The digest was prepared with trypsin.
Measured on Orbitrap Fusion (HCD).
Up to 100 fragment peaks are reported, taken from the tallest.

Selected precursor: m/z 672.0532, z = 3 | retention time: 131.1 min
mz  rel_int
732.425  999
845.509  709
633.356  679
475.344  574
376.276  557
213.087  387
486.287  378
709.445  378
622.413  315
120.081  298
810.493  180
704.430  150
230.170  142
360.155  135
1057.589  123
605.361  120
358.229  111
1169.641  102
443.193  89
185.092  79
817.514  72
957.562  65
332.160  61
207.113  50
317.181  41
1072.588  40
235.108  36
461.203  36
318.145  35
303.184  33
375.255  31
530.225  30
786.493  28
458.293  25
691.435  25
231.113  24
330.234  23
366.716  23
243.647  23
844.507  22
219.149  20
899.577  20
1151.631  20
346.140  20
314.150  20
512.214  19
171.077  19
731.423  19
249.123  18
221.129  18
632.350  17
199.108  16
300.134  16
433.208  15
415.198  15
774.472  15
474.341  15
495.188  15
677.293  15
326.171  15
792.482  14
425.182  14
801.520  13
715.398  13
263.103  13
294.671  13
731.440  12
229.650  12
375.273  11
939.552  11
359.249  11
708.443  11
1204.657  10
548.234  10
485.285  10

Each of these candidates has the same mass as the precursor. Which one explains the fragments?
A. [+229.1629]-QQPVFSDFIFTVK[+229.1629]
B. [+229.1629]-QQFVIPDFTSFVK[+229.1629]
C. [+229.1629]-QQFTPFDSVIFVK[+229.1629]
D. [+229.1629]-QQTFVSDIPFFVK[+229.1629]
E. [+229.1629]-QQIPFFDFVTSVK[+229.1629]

Option B: [+229.1629]-QQFVIPDFTSFVK[+229.1629].

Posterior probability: 0.99
Interpreted peaks:
  732.425 b4
  845.509 b5
  633.356 b3
  475.344 y2
  376.276 y1
  213.087 internal PD
  486.287 b2
  709.445 y4
  622.413 y3
  120.081 F immonium
  810.493 y5
  704.430 a4
  230.170 intact tag
  360.155 internal PDF
  1057.589 b7
  605.361 a3
  358.229 b1
  1169.641 y8
  185.092 internal PD-CO
  817.514 a5
  957.562 y6
  207.113 internal SF-CO
  1072.588 y7
  235.108 internal SF
  461.203 internal PDFT
  458.293 a2
  691.435 y4-H2O
  231.113 internal FT-H2O
  330.234 a1
  1151.631 y8-H2O
  249.123 internal FT
  221.129 internal FT-CO
  326.171 internal IPD
  792.482 y5-H2O
  715.398 b4-NH3
  263.103 internal DF
  939.552 y6-H2O
  359.249 y1-NH3
  1204.657 b8
  548.234 internal PDFTS